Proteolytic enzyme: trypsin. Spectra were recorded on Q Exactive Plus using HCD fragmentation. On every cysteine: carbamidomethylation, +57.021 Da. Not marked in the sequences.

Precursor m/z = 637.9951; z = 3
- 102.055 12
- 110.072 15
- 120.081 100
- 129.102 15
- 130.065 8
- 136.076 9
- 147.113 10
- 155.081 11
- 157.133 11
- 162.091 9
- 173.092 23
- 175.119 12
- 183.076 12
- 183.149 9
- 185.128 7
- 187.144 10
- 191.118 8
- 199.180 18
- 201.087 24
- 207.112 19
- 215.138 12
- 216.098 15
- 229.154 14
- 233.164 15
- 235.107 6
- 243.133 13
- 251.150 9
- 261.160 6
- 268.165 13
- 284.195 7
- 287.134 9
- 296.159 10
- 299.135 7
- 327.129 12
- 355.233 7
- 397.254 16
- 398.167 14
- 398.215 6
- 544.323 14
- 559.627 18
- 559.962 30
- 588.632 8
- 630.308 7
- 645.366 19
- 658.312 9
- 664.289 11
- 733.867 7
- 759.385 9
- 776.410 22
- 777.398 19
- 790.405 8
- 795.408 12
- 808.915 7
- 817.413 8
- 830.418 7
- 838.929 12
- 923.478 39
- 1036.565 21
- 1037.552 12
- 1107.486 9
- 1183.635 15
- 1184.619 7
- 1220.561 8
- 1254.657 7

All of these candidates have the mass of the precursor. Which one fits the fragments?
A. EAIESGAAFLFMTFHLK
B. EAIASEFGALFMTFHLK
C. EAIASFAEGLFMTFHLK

Answer: A
Ion types: b and y; matched: 11 for A, 8 for B and 8 for C.

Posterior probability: 99%
Peak assignments: a1 102.055; Imm-H 110.072; Imm-F 120.081; y1-H2O 129.102; y1 147.113; int(AI-CO) 157.133; a2 173.092; b2-H2O 183.076; int(AI) 185.128; b2 201.087; int(IE-CO) 215.138; int(SGA) 216.098; int(FL-CO) 233.164; int(IE) 243.133; int(HL) 251.150; int(FL) 261.160; int(SGAA) 287.134; b3-H2O 296.159; y3 397.254; int(FHL) 398.215; y4 544.323; a7 630.308; y5 645.366; b7 658.312; y6-NH3 759.385; y6 776.410; y7 923.478; y8 1036.565; y9 1183.635; y10 1254.657